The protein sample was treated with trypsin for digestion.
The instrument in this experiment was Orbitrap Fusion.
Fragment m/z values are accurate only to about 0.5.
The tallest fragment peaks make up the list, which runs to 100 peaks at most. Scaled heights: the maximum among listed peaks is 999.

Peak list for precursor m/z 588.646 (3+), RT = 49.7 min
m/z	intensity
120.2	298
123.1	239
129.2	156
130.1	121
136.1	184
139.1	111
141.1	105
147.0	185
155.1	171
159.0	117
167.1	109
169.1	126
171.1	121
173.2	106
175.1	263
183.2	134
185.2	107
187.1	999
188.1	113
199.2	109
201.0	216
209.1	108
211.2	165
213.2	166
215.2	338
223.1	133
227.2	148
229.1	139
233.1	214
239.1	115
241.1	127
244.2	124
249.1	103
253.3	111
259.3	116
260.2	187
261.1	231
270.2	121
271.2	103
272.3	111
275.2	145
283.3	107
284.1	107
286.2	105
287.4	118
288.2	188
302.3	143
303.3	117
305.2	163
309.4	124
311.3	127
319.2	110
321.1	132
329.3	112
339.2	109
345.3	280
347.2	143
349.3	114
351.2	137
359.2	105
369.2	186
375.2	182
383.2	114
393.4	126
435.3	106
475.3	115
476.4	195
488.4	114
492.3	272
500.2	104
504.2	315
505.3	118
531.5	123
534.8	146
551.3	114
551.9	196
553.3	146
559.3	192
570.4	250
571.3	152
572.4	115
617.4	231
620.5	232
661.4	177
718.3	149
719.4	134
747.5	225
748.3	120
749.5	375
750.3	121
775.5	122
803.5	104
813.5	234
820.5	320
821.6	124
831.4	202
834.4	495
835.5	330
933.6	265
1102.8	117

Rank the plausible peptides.
TLPYNELVSGMAEVIK, 99%

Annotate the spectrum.
m/z 147.0: y1
m/z 260.2: y2
m/z 359.2: y3
m/z 488.4: y4
m/z 559.3: y5
m/z 747.5: y7
m/z 834.4: y8
m/z 933.6: y9
m/z 775.5: y14²⁺
m/z 215.2: b2
m/z 475.3: b4
m/z 718.3: b6
m/z 831.4: b7
m/z 813.5: b7-H2O
m/z 187.1: a2
m/z 136.1: imm Y
m/z 835.5: y8 iso1